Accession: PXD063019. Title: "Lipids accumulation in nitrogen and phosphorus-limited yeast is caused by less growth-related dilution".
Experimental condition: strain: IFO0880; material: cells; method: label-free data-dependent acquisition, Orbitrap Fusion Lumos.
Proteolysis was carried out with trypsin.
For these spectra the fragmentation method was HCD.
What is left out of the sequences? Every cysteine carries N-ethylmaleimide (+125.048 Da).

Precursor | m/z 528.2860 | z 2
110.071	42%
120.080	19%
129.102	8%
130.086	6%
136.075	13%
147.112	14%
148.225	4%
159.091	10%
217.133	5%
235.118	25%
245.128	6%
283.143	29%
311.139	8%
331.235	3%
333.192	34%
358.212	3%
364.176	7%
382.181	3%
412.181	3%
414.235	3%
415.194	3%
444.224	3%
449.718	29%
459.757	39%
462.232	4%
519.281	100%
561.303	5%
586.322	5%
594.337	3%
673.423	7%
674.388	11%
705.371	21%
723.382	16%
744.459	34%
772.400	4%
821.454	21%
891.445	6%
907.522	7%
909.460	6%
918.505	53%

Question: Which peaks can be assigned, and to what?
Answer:
mz,ion
147.112,y1 +K
333.192,y2 +W
462.232,y3 +E
561.303,y4 +V
674.388,y5 +L
821.454,y6 +F
918.505,y7 +P
459.757,y7²⁺
235.118,b2 +HP
594.337,b5 +FLV
723.382,b6 +E
909.460,b7 +W
129.102,y1-H2O
130.086,y1-NH3
444.224,y3-H2O
364.176,b3-H2O
705.371,b6-H2O
891.445,b7-H2O
519.281,parent-H2O²⁺
217.133,int PF-CO
245.128,int PF
358.212,int PFL
415.194,int VEW
586.322,int PFLVE
772.400,int PFLVEW
110.071,imm H
120.080,imm F
159.091,imm W

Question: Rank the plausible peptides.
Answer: HPFLVEWK
Estimated probability: 0.99

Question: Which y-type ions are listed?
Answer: y1, y2, y3, y4, y5, y6 and y7.

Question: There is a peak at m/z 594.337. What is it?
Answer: The peak at m/z 594.337 belongs to b5, i.e. the first 5 residues (HPFLV), charge 1+.

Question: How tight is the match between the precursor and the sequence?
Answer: Computed m/z 528.2873, giving -2.4 ppm error.